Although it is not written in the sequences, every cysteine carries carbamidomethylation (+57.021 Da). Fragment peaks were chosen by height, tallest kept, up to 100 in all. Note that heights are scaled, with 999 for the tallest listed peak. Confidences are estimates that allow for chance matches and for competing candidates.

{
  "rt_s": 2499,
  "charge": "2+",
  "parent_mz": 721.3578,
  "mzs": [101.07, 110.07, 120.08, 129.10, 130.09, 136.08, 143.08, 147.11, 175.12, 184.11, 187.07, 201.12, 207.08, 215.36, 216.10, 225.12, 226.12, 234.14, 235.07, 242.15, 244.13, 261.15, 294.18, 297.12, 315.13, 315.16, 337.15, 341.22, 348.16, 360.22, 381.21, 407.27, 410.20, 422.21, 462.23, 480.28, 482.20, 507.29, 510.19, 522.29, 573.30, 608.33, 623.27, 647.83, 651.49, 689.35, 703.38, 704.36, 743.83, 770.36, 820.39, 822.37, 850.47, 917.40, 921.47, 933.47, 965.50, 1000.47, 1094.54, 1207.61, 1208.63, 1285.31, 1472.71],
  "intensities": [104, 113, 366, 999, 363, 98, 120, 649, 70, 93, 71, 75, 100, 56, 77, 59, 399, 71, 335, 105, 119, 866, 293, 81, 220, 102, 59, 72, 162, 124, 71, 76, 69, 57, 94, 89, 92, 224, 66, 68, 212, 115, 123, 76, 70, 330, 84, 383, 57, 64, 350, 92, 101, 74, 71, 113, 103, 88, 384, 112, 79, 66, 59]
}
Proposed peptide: M(ox)SLEDKNTFVNK
Match confidence: good, 90%
PTMs: oxidation on M1
Formula: C61H100N16O22S
Theoretical neutral mass: 1440.6919 Da
Precursor error: +6.4 ppm
Share of listed intensity explained: 54%
Stretches of unproven order: K6-N7
Annotated peaks: 147.11 -> y1 +K; 261.15 -> y2 +N; 360.22 -> y3 +V; 507.29 -> y4 +F; 608.33 -> y5 +T; 850.47 -> y7 +KN; 965.50 -> y8 +D; 1094.54 -> y9 +E; 647.83 -> y11²⁺ +SL; 235.07 -> b2 +M(ox)S; 348.16 -> b3 +L; 129.10 -> y1-H2O; 130.09 -> y1-NH3; 244.13 -> y2-NH3; 770.36 -> b7-CH4SO; 917.40 -> b8-H2O; 207.08 -> a2; 689.35 -> prec-CH4SO²⁺; 462.23 -> internal-NTFV; 120.08 -> imm. F

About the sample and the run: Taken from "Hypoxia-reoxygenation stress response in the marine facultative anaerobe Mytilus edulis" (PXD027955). The material is from Mytilus edulis. Recorded for this sample: material: digestive gland mitochondria; extract: phosphoprotein enrichment; treatment: hypoxia-reoxygenation (10 min anoxia, 15 min reoxygenation). Digestion enzyme: trypsin. Instrument = Q Exactive.